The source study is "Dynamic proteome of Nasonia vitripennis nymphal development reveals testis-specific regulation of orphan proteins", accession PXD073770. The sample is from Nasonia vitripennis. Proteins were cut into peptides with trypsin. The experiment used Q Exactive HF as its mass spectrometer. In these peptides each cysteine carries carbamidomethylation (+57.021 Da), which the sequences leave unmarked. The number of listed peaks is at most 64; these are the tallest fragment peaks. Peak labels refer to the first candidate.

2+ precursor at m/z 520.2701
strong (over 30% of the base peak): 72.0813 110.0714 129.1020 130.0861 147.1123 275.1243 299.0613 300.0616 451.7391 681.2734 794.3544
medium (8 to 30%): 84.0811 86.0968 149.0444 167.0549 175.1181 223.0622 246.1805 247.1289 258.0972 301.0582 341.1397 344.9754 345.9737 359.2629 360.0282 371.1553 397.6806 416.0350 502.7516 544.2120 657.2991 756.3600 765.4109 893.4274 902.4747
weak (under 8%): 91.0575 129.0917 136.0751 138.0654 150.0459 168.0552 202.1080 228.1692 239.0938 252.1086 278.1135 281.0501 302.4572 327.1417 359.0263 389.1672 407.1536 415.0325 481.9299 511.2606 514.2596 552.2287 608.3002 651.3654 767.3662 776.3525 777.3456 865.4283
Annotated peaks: immonium V at 72.08; immonium K-NH3 at 84.08; immonium L/I at 86.10; immonium H at 110.07; y1-H2O at 129.10; y1-NH3 at 130.09; immonium Y at 136.08; y1 at 147.11; y2-H2O at 228.17; y2 at 246.18; a2 at 247.13; internal HN at 252.11; b2 at 275.12; internal NY at 278.11; b5²⁺ at 341.14; y3 at 359.26; b3-H2O at 371.16; b3 at 389.17; b6²⁺ at 397.68; internal NYE at 407.15; y7²⁺ at 451.74; p-H2O²⁺ at 511.26; internal HNYE at 544.21; b4 at 552.23; y5 at 651.37; b5 at 681.27; y6 at 765.41; b6-H2O at 776.35; b6 at 794.35; a7 at 865.43; b7 at 893.43; y7 at 902.47
What it could be:
1. HHNYELVK (confidence 99%)
Formula: C47H70N14O13 | Calculated monoisotopic mass: 1038.5247 Da | Precursor mass error: +0.9 ppm | Cleavages seen: 7 of 7 | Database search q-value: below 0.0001 | Species: Nasonia vitripennis | Precursor neutral mass: 1038.526 Da | Order not fixed by the main ion series: none